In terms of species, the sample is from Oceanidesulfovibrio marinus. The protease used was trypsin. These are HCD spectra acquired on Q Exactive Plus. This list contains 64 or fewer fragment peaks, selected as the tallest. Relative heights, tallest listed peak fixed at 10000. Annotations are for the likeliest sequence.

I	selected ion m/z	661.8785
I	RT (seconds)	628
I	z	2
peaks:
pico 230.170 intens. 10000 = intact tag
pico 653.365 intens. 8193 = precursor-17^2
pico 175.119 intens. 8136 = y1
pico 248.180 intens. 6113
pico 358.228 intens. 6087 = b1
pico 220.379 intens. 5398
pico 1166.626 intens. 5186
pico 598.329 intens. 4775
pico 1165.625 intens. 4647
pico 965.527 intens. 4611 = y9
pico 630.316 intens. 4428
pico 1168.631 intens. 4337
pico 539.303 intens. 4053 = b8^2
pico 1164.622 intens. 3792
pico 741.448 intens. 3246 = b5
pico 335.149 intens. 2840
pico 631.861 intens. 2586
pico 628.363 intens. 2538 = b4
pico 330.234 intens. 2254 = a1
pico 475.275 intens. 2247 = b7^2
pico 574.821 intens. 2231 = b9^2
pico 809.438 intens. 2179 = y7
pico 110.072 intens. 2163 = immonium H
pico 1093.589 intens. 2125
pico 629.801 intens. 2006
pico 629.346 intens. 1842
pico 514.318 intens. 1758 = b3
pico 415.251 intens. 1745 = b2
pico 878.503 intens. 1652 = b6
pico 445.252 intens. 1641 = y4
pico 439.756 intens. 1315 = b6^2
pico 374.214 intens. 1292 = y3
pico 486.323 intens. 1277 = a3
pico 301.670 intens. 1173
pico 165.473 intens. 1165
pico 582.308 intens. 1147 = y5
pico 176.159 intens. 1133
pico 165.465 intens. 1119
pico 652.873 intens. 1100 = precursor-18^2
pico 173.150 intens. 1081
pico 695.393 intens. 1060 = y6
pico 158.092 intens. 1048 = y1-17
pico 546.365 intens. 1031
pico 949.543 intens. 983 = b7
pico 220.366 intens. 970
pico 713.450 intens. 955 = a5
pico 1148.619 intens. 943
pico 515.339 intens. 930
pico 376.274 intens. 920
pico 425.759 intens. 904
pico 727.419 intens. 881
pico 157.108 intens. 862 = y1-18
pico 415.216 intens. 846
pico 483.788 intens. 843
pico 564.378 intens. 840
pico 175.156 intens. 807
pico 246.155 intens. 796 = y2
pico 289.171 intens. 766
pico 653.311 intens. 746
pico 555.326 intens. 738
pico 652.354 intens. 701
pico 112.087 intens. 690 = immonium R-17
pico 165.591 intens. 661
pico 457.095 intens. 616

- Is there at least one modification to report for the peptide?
  Yes. What should be reported: a TMT 6/10/11-plex tag on the N-terminus.

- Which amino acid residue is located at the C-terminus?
  Arginine [R].

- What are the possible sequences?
  [TMT6plex]-QGVNIHAQAR, 99%

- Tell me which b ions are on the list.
  b1, b2, b3, b4, b5, b6, b7, b8 and b9.

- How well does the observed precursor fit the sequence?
  The theoretical value, m/z 661.8782, yields a relative error of +0.5 ppm.

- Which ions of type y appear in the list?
  y1, y2, y3, y4, y5, y6, y7 and y9.